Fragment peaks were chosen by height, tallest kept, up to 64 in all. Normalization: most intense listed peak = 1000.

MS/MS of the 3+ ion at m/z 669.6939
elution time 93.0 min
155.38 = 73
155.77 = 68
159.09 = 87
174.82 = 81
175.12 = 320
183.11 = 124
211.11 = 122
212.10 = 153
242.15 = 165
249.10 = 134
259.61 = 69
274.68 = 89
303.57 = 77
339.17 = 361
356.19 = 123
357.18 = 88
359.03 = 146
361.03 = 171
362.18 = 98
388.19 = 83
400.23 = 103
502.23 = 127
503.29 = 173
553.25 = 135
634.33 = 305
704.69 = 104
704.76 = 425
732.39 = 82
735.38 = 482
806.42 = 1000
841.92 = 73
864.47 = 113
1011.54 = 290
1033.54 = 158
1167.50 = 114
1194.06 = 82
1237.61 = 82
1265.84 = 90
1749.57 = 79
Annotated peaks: y(7) (806.42) | y(6) (735.38) | b(3)-18 (339.17) | y(1) (175.12) | y(5) (634.33) | y(4) (503.29) | internal LQ (242.15) | y(9) (1033.54) | b(4)-18 (502.23) | internal LQN (356.19) | b(2)-18 (211.11) | b(3) (357.18) | b(6) (732.39)
Likeliest peptide: EVQYIVLQNIATMSIQR selected as M+1
Posterior probability: 85%
Alternative assignments: none of these (15%)
PTMs: none
Calculated mass: 2005.0666 Da
Share of listed intensity explained: 53%
Bonds covered: 8 of 16
Species: Homo sapiens
Neutral mass: 2006.060 Da (M+1 peak)

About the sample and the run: The biological source of the sample is Homo sapiens. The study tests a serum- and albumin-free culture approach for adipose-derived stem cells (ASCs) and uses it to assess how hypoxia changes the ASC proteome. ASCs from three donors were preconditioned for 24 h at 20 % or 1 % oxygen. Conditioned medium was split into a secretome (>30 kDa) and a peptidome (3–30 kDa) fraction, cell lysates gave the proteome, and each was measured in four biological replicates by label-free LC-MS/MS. Recorded for this sample: strain: primary adipose-derived stem cells; medium: StemPro E8 serum- and albumin-free medium; time: 24 h preconditioning; method: nanoUPLC C18 reversed phase, Q Exactive Plus, positive mode, label-free. The digestion used trypsin. Fragmentation: HCD.